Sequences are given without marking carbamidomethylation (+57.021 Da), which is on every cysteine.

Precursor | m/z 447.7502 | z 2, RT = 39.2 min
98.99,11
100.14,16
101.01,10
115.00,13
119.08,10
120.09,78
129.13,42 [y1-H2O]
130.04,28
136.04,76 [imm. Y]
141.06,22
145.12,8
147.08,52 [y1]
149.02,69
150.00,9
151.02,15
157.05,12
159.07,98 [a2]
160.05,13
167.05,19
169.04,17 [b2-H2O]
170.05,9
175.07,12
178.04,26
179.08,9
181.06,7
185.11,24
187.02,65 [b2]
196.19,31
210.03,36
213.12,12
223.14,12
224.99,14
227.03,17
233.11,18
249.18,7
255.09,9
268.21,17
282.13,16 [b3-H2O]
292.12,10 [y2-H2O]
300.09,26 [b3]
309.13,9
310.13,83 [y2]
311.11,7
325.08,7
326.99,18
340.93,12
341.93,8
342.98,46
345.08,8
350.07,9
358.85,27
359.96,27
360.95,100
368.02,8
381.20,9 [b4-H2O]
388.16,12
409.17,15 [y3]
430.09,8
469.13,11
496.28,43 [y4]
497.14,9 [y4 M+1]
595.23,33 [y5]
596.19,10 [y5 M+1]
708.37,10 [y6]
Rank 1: DALVSVYK (confidence 0.99)
Modifications: none | Elemental formula: C41H67N9O13 | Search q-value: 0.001 | Measured neutral mass: 893.486 Da

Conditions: The digest was prepared with trypsin. Fragmentation used: HCD. Low-resolution MS/MS; allow 0.5 m/z on fragment masses.